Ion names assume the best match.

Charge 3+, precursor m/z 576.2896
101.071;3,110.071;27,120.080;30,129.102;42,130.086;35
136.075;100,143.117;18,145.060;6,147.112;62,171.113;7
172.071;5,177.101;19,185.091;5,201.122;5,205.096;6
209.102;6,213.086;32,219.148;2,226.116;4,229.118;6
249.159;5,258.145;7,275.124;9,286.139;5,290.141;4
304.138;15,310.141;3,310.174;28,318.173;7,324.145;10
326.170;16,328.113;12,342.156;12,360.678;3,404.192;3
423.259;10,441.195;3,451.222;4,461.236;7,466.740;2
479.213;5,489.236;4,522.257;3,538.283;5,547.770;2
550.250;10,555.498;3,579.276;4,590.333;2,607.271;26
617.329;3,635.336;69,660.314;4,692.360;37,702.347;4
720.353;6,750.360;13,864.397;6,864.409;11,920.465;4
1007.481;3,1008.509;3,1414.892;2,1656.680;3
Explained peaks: 110.071: immonium H, 120.080: immonium F, 129.102: y1-H2O, 130.086: y1-NH3, 136.075: immonium Y, 143.117: internal GI-CO, 145.060: internal SG, 147.112: y1, 171.113: internal GI, 177.101: a2, 185.091: internal DP-CO, 201.122: internal IS, 205.096: b2, 209.102: internal HA, 213.086: internal DP, 229.118: internal LD, 258.145: internal GIS, 275.124: internal HH, 286.139: internal GLD, 304.138: b6^2+, 310.174: y2, 318.173: y5^2+, 324.145: b3-H2O, 326.170: internal LDP, 328.113: internal DPD, 342.156: b3, 360.678: b7^2+, 404.192: b8^2+, 423.259: y3, 441.195: internal LDPD, 479.213: b4, 522.257: a5, 538.283: y4, 550.250: b5, 579.276: a6, 607.271: b6, 617.329: y5-H2O, 635.336: y5, 692.360: a7, 702.347: b7-H2O, 720.353: b7, 750.360: y6, 864.409: b9, 920.465: y8
Peptide call: GFHHAGISGLDPDLYK
Posterior probability: 0.99
Modifications: none; Theoretical neutral mass: 1725.8475 Da; Explained intensity: 91%; Cleavages seen: 14 of 15; Measured neutral mass: 1725.847 Da; Order not fixed by the main ion series: G1-F2

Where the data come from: The enzyme used for digestion was trypsin. The mass spectrometer used for acquisition was Q Exactive. Multiply charged fragments may be listed at their singly charged m/z, since the data were charge-deconvoluted.